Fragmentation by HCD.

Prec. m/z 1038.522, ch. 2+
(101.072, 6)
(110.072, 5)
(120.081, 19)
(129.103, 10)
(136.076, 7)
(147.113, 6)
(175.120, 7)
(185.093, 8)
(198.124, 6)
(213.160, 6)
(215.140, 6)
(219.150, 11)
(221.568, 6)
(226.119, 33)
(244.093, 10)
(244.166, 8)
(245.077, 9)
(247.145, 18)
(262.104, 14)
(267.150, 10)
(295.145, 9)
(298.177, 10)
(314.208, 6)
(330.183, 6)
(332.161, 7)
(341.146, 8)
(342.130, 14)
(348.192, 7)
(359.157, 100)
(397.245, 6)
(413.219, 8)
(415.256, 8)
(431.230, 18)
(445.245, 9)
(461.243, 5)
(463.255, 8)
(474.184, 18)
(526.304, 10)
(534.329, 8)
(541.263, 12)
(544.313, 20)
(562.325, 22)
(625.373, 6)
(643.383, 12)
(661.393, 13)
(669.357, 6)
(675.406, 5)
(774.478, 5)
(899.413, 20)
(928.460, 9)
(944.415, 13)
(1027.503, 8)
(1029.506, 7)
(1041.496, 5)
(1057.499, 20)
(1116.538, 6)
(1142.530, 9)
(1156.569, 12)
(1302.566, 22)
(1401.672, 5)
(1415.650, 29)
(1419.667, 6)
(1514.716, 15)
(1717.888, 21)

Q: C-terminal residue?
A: Aspartate (D).

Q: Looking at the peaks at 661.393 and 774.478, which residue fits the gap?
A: gap=113.085; residue=leucine or isoleucine (L/I); residue mass=113.084

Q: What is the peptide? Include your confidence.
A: VFTTLVLC(cam)DKPLSQDPQD
Chance of being right: 0.99
Lower-ranked matches: n/a

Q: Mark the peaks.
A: imm. Q 101.072, imm. F 120.081, PQ-CO internal 198.124, LV internal 213.160, TL internal 215.140, a2+ 219.150, PQ internal 226.119, y2-H2O+ 244.093, y2-NH3+ 245.077, b2+ 247.145, y2+ 262.104, PLS internal 298.177, TLV internal 314.208, b3-H2O+ 330.183, y3-H2O+ 341.146, y3-NH3+ 342.130, b3+ 348.192, y3+ 359.157, TTLV internal 415.256, b4-H2O+ 431.230, FTTL internal 463.255, y4+ 474.184, a5+ 534.329, PLSQD internal 541.263, b5-H2O+ 544.313, b5+ 562.325, b6-H2O+ 643.383, b6+ 661.393, b7+ 774.478, y8+ 899.413, y9+ 1027.503, y10+ 1142.530, y11+ 1302.566, y12+ 1415.650, y13+ 1514.716, b15+ 1717.888

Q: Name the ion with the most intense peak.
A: Peak m/z 359.157 -> y3+: the last 3 residues (PQD), charge 1+.

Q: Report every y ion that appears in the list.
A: y2, y3, y4, y8, y9, y10, y11, y12 and y13.

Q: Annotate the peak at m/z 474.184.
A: m/z 474.184 corresponds to y4+, i.e. the last 4 residues (DPQD), charge 1+.